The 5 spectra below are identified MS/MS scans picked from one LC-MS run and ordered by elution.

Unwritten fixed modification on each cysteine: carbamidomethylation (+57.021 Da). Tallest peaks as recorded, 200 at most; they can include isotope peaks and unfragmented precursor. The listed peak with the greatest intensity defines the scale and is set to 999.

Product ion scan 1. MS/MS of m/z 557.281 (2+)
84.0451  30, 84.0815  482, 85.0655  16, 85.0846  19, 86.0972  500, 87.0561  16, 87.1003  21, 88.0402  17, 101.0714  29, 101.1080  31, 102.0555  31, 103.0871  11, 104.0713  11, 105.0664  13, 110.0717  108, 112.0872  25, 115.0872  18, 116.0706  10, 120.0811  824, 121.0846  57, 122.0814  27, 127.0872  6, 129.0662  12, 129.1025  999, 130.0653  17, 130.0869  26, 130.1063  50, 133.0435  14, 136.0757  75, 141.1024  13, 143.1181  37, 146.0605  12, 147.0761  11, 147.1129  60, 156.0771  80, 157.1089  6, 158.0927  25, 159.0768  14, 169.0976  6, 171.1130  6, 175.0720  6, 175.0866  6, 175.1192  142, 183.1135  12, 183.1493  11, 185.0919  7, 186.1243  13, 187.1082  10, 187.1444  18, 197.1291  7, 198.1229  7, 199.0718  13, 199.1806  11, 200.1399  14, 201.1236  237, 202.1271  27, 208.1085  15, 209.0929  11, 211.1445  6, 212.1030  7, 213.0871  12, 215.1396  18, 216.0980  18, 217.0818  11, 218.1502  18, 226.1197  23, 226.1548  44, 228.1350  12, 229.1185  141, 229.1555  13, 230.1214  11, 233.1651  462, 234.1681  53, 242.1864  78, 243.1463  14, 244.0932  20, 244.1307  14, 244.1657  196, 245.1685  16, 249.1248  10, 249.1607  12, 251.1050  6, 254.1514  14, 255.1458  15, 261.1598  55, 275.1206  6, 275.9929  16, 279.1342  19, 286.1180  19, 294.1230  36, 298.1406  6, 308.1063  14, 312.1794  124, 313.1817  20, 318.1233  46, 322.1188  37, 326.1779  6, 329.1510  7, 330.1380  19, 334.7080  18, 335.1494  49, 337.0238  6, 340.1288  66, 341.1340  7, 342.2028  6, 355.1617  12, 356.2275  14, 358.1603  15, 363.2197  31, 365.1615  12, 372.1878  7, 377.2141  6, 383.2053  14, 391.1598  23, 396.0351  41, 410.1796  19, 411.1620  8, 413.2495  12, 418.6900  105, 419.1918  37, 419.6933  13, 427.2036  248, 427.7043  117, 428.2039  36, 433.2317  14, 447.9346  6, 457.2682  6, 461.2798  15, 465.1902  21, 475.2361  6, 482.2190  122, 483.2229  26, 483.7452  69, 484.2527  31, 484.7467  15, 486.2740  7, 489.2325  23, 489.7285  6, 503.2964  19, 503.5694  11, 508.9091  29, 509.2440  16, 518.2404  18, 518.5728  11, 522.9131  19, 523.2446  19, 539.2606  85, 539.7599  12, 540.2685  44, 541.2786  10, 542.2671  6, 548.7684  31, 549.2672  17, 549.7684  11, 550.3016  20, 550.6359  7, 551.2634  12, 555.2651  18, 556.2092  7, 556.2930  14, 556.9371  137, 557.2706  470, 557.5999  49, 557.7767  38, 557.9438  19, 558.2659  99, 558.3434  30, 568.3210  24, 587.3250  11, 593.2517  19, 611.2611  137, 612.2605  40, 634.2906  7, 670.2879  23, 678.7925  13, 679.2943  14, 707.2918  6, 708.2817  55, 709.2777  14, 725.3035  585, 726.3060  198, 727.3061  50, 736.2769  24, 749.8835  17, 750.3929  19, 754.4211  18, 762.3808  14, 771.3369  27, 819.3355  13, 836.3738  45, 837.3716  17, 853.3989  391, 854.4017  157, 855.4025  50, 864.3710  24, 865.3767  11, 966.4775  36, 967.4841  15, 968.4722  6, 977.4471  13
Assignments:
| m/z | ion |
|---|---|
| 175.1192 | y1 |
| 335.1494 | y2 |
| 482.2190 | y3 |
| 611.2611 | y4 |
| 725.3035 | y5 |
| 853.3989 | y6 |
| 427.2036 | y6++ |
| 966.4775 | y7 |
| 483.7452 | y7++ |
| 261.1598 | b2 |
| 503.2964 | b4 |
| 157.1089 | y1-H2O |
| 158.0927 | y1-NH3 |
| 318.1233 | y2-NH3 |
| 465.1902 | y3-NH3 |
| 593.2517 | y4-H2O |
| 707.2918 | y5-H2O |
| 708.2817 | y5-NH3 |
| 836.3738 | y6-NH3 |
| 418.6900 | y6-NH3++ |
| 475.2361 | y7-NH3++ |
| 243.1463 | b2-H2O |
| 486.2740 | b4-NH3 |
| 762.3808 | b6-NH3 |
| 233.1651 | a2 |
| 548.7684 | precursor-NH3++ |
| 216.0980 | internal NE-CO |
| 242.1864 | internal LK |
| 244.0932 | internal NE |
| 308.1063 | internal FC |
| 356.2275 | internal LKN |
| 372.1878 | internal KNE |
| 391.1598 | internal NEF |
| 84.0451 | imm E-H2O |
| 84.0815 | imm K-NH3 |
| 86.0972 | imm L/I |
| 87.0561 | imm N |
| 101.1080 | imm K |
| 102.0555 | imm E |
| 112.0872 | imm R-NH3 |
| 120.0811 | imm F |
| 133.0435 | imm C(cam) |
| 85.0846 | imm K-NH3 M+1 |
| 87.1003 | imm L/I M+1 |
| 121.0846 | imm F M+1 |
| 234.1681 | a2 M+1 |
| 419.1918 | y6-NH3++ M+1 |
| 419.6933 | y6-NH3++ M+2 |
| 427.7043 | y6++ M+1 |
| 428.2039 | y6++ M+2 |
| 483.2229 | y3 M+1 |
| 549.2672 | precursor-NH3++ M+1 |
| 549.7684 | precursor-NH3++ M+2 |
| 612.2605 | y4 M+1 |
| 726.3060 | y5 M+1 |
| 727.3061 | y5 M+2 |
| 837.3716 | y6-NH3 M+1 |
| 854.4017 | y6 M+1 |
| 855.4025 | y6 M+2 |
| 967.4841 | y7 M+1 |
Shortlist:
1. FLKNEFCR 0.99

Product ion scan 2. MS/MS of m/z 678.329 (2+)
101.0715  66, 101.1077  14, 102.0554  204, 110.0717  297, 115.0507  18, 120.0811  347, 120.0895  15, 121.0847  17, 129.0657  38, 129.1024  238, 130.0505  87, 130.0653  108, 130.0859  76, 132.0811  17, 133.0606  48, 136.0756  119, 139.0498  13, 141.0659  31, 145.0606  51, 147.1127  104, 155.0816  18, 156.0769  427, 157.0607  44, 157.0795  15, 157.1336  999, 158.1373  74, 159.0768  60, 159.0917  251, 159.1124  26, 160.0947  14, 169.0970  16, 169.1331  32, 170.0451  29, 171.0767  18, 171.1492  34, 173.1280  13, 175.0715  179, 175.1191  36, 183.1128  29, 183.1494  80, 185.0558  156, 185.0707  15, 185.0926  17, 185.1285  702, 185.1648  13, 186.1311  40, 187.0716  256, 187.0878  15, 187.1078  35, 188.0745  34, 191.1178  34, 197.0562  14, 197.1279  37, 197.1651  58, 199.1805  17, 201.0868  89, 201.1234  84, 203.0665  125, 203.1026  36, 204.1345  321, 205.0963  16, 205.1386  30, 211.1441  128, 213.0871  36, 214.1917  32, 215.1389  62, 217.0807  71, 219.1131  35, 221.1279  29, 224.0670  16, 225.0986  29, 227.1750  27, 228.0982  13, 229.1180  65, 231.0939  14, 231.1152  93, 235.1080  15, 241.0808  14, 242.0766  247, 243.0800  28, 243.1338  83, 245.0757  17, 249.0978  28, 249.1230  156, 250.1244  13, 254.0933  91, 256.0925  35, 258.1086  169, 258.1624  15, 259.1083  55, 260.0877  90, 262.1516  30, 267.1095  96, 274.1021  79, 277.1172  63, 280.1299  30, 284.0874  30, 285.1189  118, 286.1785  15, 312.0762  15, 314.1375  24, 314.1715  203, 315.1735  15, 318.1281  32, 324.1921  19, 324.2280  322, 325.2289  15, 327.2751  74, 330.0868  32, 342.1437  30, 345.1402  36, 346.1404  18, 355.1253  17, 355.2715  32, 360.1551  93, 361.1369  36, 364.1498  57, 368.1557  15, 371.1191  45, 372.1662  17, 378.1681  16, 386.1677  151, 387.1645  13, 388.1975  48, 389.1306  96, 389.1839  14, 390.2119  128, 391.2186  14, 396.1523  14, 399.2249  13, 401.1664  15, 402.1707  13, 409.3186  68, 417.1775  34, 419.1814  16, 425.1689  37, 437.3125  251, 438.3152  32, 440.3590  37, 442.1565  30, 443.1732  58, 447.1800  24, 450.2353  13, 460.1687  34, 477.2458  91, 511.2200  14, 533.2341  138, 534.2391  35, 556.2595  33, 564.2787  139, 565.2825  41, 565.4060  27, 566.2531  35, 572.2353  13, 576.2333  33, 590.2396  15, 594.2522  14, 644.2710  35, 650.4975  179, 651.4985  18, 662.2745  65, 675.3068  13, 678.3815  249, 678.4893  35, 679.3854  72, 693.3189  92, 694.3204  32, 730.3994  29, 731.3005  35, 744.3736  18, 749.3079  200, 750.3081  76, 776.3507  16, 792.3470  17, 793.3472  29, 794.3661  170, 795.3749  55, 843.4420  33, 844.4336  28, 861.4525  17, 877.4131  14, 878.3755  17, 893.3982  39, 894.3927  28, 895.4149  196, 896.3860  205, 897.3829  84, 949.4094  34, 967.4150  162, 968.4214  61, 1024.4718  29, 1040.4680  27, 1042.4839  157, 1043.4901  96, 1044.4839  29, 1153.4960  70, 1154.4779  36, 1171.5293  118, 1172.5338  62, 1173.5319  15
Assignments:
| m/z | ion |
|---|---|
| 147.1127 | y1 |
| 204.1345 | y2 |
| 390.2119 | y3 |
| 477.2458 | y4 |
| 564.2787 | y5 |
| 693.3189 | y6 |
| 794.3661 | y7 |
| 895.4149 | y8 |
| 1042.4839 | y9 |
| 1171.5293 | y10 |
| 185.1285 | b2 |
| 314.1715 | b3 |
| 129.1024 | y1-H2O |
| 130.0859 | y1-NH3 |
| 187.1078 | y2-NH3 |
| 675.3068 | y6-H2O |
| 776.3507 | y7-H2O |
| 877.4131 | y8-H2O |
| 1024.4718 | y9-H2O |
| 157.1336 | a2 |
| 286.1785 | a3 |
| 318.1281 | internal TES |
| 360.1551 | internal EFT-H2O |
| 378.1681 | internal EFT |
| 101.1077 | imm K |
| 102.0554 | imm E |
| 120.0811 | imm F |
| 159.0917 | imm W |
| 121.0847 | imm F M+1 |
| 158.1373 | a2 M+1 |
| 160.0947 | imm W M+1 |
| 186.1311 | b2 M+1 |
| 205.1386 | y2 M+1 |
| 315.1735 | b3 M+1 |
| 391.2186 | y3 M+1 |
| 565.2825 | y5 M+1 |
| 694.3204 | y6 M+1 |
| 795.3749 | y7 M+1 |
| 1043.4901 | y9 M+1 |
| 1172.5338 | y10 M+1 |
| 1173.5319 | y10 M+2 |
Shortlist:
1. ALEFTTESSWGK 0.99

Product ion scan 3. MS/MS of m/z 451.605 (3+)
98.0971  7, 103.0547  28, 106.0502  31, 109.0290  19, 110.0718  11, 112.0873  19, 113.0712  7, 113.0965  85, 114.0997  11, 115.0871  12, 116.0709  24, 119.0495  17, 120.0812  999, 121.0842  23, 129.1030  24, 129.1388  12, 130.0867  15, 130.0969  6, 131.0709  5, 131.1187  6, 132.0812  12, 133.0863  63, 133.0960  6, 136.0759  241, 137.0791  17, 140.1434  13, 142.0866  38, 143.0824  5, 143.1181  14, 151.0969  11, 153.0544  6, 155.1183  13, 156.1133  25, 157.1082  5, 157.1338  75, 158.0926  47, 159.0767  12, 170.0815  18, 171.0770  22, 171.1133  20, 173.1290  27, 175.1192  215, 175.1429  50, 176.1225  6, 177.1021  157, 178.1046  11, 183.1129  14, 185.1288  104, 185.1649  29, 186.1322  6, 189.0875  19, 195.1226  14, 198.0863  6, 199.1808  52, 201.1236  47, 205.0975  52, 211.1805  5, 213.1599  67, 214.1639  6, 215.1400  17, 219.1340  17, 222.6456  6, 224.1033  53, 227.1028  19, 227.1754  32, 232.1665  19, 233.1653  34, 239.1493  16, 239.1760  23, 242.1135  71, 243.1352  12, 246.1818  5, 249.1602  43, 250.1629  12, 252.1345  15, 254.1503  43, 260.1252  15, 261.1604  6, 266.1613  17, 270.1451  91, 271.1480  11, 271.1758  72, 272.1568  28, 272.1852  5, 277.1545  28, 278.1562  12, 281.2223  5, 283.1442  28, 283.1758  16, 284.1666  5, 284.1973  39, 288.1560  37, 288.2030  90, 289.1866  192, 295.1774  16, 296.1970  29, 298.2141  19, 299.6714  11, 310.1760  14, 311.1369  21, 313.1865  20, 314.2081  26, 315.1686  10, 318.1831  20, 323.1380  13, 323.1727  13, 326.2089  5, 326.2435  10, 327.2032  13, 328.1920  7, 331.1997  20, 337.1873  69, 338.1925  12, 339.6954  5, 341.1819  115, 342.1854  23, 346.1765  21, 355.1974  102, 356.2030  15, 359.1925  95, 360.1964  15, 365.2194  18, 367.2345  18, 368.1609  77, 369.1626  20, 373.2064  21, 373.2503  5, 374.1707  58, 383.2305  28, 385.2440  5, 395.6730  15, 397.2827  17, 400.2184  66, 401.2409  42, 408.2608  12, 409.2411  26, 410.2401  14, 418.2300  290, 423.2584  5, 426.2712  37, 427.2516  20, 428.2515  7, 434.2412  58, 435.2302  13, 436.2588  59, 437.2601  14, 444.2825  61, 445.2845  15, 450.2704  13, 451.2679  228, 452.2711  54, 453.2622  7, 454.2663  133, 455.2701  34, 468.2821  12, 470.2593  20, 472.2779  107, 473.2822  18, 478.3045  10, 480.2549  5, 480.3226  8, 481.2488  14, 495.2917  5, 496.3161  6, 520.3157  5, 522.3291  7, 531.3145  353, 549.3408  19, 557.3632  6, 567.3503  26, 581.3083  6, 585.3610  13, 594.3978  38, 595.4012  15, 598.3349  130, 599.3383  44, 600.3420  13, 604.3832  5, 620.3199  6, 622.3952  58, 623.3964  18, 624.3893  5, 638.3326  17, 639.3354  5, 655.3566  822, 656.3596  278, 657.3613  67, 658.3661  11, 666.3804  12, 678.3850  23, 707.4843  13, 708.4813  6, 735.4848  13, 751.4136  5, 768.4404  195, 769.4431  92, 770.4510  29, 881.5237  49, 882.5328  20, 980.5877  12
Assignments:
| m/z | ion |
|---|---|
| 175.1192 | y1 |
| 288.2030 | y2 |
| 598.3349 | y4 |
| 299.6714 | y4++ |
| 655.3566 | y5 |
| 768.4404 | y6 |
| 881.5237 | y7 |
| 980.5877 | y8 |
| 185.1288 | b2 |
| 373.2064 | b4 |
| 472.2779 | b5 |
| 585.3610 | b6 |
| 157.1082 | y1-H2O |
| 158.0926 | y1-NH3 |
| 271.1758 | y2-NH3 |
| 434.2412 | y3-NH3 |
| 581.3083 | y4-NH3 |
| 638.3326 | y5-NH3 |
| 751.4136 | y6-NH3 |
| 254.1503 | b3-H2O |
| 355.1974 | b4-H2O |
| 454.2663 | b5-H2O |
| 567.3503 | b6-H2O |
| 157.1338 | a2 |
| 444.2825 | a5 |
| 557.3632 | a6 |
| 143.1181 | internal IG-CO |
| 159.0767 | internal AS |
| 171.0770 | internal ST-H2O |
| 171.1133 | internal IG |
| 173.1290 | internal TV-CO |
| 177.1021 | internal GF-CO |
| 183.1129 | internal TV-H2O |
| 185.1649 | internal VL-CO |
| 189.0875 | internal ST |
| 199.1808 | internal LI-CO |
| 201.1236 | internal TV |
| 205.0975 | internal GF |
| 213.1599 | internal VL |
| 227.1754 | internal LI |
| 242.1135 | internal AST-H2O |
| 249.1602 | internal YL-CO |
| 260.1252 | internal AST |
| 270.1451 | internal STV-H2O |
| 277.1545 | internal YL |
| 283.1442 | internal FY-CO |
| 284.1973 | internal LIG |
| 288.1560 | internal STV |
| 296.1970 | internal TVL-H2O |
| 311.1369 | internal FY |
| 314.2081 | internal TVL |
| 318.1831 | internal IGF |
| 326.2435 | internal VLI |
| 359.1925 | internal ASTV |
| 368.1609 | internal GFY |
| 401.2409 | internal STVL |
| 112.0873 | imm R-NH3 |
| 120.0812 | imm F |
| 136.0759 | imm Y |
| 121.0842 | imm F M+1 |
| 137.0791 | imm Y M+1 |
| 176.1225 | y1 M+1 |
| 178.1046 | internal GF-CO M+1 |
| 186.1322 | b2 M+1 |
| 214.1639 | internal VL M+1 |
| 250.1629 | internal YL-CO M+1 |
| 271.1480 | internal STV-H2O M+1 |
| 278.1562 | internal YL M+1 |
| 356.2030 | b4-H2O M+1 |
| 360.1964 | internal ASTV M+1 |
| 369.1626 | internal GFY M+1 |
| 445.2845 | a5 M+1 |
| 455.2701 | b5-H2O M+1 |
| 473.2822 | b5 M+1 |
| 599.3383 | y4 M+1 |
| 600.3420 | y4 M+2 |
| 639.3354 | y5-NH3 M+1 |
| 656.3596 | y5 M+1 |
| 657.3613 | y5 M+2 |
| 658.3661 | y5 M+3 |
| 769.4431 | y6 M+1 |
| 770.4510 | y6 M+2 |
| 882.5328 | y7 M+1 |
Shortlist:
1. IASTVLIGFYLR 0.99

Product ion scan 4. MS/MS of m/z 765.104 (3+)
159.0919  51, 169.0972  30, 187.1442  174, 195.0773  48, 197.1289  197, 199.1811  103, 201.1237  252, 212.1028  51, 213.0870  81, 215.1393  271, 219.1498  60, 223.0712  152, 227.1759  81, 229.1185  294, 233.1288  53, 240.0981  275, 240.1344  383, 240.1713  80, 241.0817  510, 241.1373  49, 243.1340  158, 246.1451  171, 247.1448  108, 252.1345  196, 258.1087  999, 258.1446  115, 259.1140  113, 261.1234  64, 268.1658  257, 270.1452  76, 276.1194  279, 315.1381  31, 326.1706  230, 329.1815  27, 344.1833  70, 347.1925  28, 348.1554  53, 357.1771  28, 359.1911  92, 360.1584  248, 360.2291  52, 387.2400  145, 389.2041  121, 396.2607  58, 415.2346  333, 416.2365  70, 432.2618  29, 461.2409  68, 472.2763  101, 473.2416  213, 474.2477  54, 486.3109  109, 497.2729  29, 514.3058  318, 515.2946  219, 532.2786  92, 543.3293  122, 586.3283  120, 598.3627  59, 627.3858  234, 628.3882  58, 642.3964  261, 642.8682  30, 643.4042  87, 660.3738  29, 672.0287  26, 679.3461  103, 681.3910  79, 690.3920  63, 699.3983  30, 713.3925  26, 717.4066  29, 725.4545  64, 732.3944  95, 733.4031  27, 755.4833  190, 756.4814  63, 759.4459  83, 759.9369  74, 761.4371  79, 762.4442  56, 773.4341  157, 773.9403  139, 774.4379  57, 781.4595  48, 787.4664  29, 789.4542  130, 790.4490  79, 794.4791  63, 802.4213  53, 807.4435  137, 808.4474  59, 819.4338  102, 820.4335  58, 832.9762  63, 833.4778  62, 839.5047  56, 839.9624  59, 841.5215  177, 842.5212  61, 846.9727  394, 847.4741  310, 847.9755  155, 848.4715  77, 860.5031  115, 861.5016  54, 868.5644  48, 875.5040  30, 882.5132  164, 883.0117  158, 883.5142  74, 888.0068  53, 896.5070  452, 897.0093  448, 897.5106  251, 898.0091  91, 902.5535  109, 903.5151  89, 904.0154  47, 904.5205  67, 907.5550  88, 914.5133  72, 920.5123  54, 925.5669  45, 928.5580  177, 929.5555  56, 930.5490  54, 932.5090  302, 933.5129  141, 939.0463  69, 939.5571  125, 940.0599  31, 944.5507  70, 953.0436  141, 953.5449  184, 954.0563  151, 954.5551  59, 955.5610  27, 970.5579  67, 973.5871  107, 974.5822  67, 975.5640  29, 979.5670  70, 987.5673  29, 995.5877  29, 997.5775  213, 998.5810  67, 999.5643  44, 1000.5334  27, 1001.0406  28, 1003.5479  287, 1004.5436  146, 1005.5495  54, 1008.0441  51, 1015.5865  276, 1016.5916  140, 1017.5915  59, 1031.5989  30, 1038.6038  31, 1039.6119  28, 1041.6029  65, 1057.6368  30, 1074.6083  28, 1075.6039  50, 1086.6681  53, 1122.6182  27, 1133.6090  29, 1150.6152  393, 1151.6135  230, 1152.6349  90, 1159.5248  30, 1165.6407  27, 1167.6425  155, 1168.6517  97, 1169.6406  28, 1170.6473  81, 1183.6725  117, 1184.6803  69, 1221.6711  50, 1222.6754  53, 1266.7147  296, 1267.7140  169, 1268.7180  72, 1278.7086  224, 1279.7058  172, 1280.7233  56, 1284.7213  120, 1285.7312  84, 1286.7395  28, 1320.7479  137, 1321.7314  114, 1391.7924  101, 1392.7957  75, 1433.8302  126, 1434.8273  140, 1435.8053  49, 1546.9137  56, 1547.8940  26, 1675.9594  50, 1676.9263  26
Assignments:
| m/z | ion |
|---|---|
| 276.1194 | y2 |
| 389.2041 | y3 |
| 1015.5865 | y9 |
| 681.3910 | y12++ |
| 781.4595 | y14++ |
| 975.5640 | y17++ |
| 215.1393 | b2 |
| 344.1833 | b3 |
| 472.2763 | b4 |
| 732.3944 | b6 |
| 819.4338 | b7 |
| 932.5090 | b8 |
| 1003.5479 | b9 |
| 1150.6152 | b10 |
| 1278.7086 | b11 |
| 773.4341 | b14++ |
| 846.9727 | b15++ |
| 896.5070 | b16++ |
| 953.0436 | b17++ |
| 258.1087 | y2-H2O |
| 997.5775 | y9-H2O |
| 197.1289 | b2-H2O |
| 326.1706 | b3-H2O |
| 187.1442 | a2 |
| 904.5205 | a8 |
| 1122.6182 | a10 |
| 268.1658 | internal PGI |
| 348.1554 | internal PYS |
| 359.1911 | internal TEK |
| 360.2291 | internal IFV |
| 396.2607 | internal KPGI |
| 415.2346 | internal PGIF |
| 461.2409 | internal PYSL |
| 514.3058 | internal PGIFV |
| 532.2786 | internal PYSLA |
| 627.3858 | internal PGIFVI |
| 679.3461 | internal PYSLAF |
| 259.1140 | y2-H2O M+1 |
| 416.2365 | internal PGIF M+1 |
| 628.3882 | internal PGIFVI M+1 |
| 733.4031 | b6 M+1 |
| 773.9403 | b14++ M+1 |
| 774.4379 | b14++ M+2 |
| 820.4335 | b7 M+1 |
| 847.4741 | b15++ M+1 |
| 847.9755 | b15++ M+2 |
| 848.4715 | b15++ M+3 |
| 897.0093 | b16++ M+1 |
| 897.5106 | b16++ M+2 |
| 898.0091 | b16++ M+3 |
| 933.5129 | b8 M+1 |
| 953.5449 | b17++ M+1 |
| 998.5810 | y9-H2O M+1 |
| 1004.5436 | b9 M+1 |
| 1005.5495 | b9 M+2 |
| 1016.5916 | y9 M+1 |
| 1017.5915 | y9 M+2 |
| 1151.6135 | b10 M+1 |
| 1279.7058 | b11 M+1 |
Shortlist:
1. ITEKPYSLAFKPGIFVIIEQ 0.99

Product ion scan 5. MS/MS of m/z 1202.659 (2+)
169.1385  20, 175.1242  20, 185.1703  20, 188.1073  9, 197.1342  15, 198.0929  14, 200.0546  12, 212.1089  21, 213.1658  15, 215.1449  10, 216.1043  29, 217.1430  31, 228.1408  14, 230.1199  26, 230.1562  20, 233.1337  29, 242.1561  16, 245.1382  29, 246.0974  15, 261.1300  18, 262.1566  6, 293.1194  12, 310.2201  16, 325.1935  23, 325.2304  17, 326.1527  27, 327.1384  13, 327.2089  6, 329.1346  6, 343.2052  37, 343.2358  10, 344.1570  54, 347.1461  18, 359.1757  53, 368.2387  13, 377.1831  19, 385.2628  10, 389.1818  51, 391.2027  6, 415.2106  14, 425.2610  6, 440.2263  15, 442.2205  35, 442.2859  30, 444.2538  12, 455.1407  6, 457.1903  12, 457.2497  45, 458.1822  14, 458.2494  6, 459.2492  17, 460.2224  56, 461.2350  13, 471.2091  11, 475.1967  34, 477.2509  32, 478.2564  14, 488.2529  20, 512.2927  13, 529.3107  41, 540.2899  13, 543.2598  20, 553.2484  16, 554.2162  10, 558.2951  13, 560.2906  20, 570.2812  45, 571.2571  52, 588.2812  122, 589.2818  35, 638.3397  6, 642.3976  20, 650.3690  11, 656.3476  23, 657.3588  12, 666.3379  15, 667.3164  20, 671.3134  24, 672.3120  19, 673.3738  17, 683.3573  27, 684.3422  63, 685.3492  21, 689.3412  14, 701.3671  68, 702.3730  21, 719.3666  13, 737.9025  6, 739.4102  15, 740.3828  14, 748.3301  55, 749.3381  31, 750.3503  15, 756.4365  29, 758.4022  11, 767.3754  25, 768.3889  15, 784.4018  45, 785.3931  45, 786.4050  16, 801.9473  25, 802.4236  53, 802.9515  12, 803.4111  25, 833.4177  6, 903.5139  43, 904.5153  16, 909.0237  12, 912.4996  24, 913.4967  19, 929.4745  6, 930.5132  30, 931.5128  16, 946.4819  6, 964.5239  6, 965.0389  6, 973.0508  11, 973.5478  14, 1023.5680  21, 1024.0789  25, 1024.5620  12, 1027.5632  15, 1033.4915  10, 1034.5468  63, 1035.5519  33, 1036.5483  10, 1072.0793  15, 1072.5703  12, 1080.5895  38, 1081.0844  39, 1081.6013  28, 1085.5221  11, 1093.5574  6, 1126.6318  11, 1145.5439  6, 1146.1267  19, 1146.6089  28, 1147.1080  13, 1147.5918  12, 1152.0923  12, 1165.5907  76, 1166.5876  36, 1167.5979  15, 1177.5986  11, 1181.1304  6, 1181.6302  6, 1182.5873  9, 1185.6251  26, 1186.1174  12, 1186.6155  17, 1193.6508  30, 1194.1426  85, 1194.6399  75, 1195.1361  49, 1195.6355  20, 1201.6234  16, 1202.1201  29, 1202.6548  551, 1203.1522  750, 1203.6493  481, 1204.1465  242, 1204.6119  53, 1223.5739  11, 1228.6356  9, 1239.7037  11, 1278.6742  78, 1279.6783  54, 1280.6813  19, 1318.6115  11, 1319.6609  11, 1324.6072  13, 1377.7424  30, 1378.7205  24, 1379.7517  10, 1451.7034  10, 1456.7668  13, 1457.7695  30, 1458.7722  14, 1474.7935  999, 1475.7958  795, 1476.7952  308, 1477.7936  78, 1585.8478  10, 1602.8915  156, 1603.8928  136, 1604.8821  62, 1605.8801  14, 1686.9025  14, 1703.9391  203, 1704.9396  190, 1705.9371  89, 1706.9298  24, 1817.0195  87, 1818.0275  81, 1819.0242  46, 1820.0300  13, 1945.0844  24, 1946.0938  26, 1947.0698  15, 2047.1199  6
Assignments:
| m/z | ion |
|---|---|
| 529.3107 | y5 |
| 642.3976 | y6 |
| 756.4365 | y7 |
| 903.5139 | y8 |
| 1034.5468 | y9 |
| 1165.5907 | y10 |
| 1278.6742 | y11 |
| 1377.7424 | y12 |
| 1474.7935 | y13 |
| 737.9025 | y13++ |
| 1602.8915 | y14 |
| 801.9473 | y14++ |
| 1703.9391 | y15 |
| 1817.0195 | y16 |
| 909.0237 | y16++ |
| 1945.0844 | y17 |
| 973.0508 | y17++ |
| 1023.5680 | y18++ |
| 1080.5895 | y19++ |
| 359.1757 | b3 |
| 460.2224 | b4 |
| 588.2812 | b5 |
| 701.3671 | b6 |
| 930.5132 | b8 |
| 1027.5632 | b9 |
| 1126.6318 | b10 |
| 739.4102 | y7-NH3 |
| 1457.7695 | y13-NH3 |
| 1686.9025 | y15-NH3 |
| 964.5239 | y17-NH3++ |
| 1072.0793 | y19-NH3++ |
| 571.2571 | b5-NH3 |
| 683.3573 | b6-H2O |
| 684.3422 | b6-NH3 |
| 784.4018 | b7-H2O |
| 785.3931 | b7-NH3 |
| 912.4996 | b8-H2O |
| 560.2906 | a5 |
| 673.3738 | a6 |
| 1193.6508 | precursor-H2O++ |
| 1194.1426 | precursor-NH3++ |
| 1202.6548 | precursor++ |
| 343.2358 | internal LTK |
| 344.1570 | internal NTQ |
| 475.1967 | internal MNTQ |
| 719.3666 | internal PVLMMF |
| 589.2818 | b5 M+1 |
| 685.3492 | b6-NH3 M+1 |
| 702.3730 | b6 M+1 |
| 904.5153 | y8 M+1 |
| 913.4967 | b8-H2O M+1 |
| 931.5128 | b8 M+1 |
| 973.5478 | y17++ M+1 |
| 1024.0789 | y18++ M+1 |
| 1035.5519 | y9 M+1 |
| 1036.5483 | y9 M+2 |
| 1081.0844 | y19++ M+1 |
| 1166.5876 | y10 M+1 |
| 1167.5979 | y10 M+2 |
| 1194.6399 | precursor-NH3++ M+1 |
| 1195.1361 | precursor-NH3++ M+2 |
| 1195.6355 | precursor-NH3++ M+3 |
| 1203.1522 | precursor++ M+1 |
| 1203.6493 | precursor++ M+2 |
| 1204.1465 | precursor++ M+3 |
| 1279.6783 | y11 M+1 |
| 1280.6813 | y11 M+2 |
| 1458.7722 | y13-NH3 M+1 |
| 1475.7958 | y13 M+1 |
| 1476.7952 | y13 M+2 |
| 1477.7936 | y13 M+3 |
| 1603.8928 | y14 M+1 |
| 1704.9396 | y15 M+1 |
| 1705.9371 | y15 M+2 |
| 1706.9298 | y15 M+3 |
| 1818.0275 | y16 M+1 |
| 1819.0242 | y16 M+2 |
| 1820.0300 | y16 M+3 |
| 1946.0938 | y17 M+1 |
Shortlist:
1. IMNTQLTKPVLMMFNISGPIR 0.99

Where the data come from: Peptides were generated by digestion with trypsin. The instrument was Q Exactive.